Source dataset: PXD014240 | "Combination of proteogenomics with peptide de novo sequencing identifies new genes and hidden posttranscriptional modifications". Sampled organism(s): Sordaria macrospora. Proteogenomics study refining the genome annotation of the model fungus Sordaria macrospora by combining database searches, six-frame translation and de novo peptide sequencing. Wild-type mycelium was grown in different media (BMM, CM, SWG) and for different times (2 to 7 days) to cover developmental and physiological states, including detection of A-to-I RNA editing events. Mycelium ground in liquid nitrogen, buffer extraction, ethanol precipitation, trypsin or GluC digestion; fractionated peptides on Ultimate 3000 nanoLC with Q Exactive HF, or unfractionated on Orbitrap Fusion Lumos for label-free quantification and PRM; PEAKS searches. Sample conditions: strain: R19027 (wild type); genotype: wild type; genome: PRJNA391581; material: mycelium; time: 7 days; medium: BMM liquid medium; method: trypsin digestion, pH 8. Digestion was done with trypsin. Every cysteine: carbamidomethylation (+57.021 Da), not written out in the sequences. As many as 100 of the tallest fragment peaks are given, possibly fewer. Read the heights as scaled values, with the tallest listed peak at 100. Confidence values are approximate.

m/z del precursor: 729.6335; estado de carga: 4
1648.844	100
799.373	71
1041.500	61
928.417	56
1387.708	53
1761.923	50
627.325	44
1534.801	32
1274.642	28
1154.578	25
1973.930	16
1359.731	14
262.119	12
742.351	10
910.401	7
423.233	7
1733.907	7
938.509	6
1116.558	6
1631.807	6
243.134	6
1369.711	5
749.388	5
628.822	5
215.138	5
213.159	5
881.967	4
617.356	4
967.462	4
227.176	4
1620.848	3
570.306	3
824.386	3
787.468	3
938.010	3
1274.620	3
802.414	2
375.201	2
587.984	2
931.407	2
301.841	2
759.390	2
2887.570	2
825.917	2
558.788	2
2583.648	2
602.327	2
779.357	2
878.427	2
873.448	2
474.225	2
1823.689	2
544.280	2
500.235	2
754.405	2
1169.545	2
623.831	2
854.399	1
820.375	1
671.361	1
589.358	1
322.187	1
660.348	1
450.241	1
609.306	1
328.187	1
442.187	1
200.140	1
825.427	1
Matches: {"RKQGFPSLSDTGIFNILLEGDGFTFR": "confident"}
Chemical formula: C133H203N35O39
Backbone bonds with an ion: 16 of 25
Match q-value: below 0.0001
From protein: DNA ligase (SMACR_00082, A0A8S8ZKB7)
Taxon: Sordaria macrospora
What each peak is: 1648.844 (b15), 799.373 (y7), 1041.500 (y9), 928.417 (y8), 1387.708 (b13), 1761.923 (b16), 627.325 (y5), 1534.801 (b14), 1274.642 (b12), 1154.578 (y10), 1359.731 (a13), 262.119 (int FN), 742.351 (y6), 910.401 (y8-H2O), 423.233 (y3), 1631.807 (b15-NH3), 243.134 (int LE), 1369.711 (b13-H2O), 628.822 (b12-H2O²⁺), 215.138 (int LE-CO), 617.356 (b5), 227.176 (int IL), 1620.848 (a15), 570.306 (y4), 938.010 (b17²⁺), 375.201 (int IFN), 587.984 (b16³⁺), 759.390 (b14-NH3²⁺), 558.788 (b10²⁺), 500.235 (int PSLSD), 589.358 (a5), 322.187 (y2), 609.306 (b11²⁺)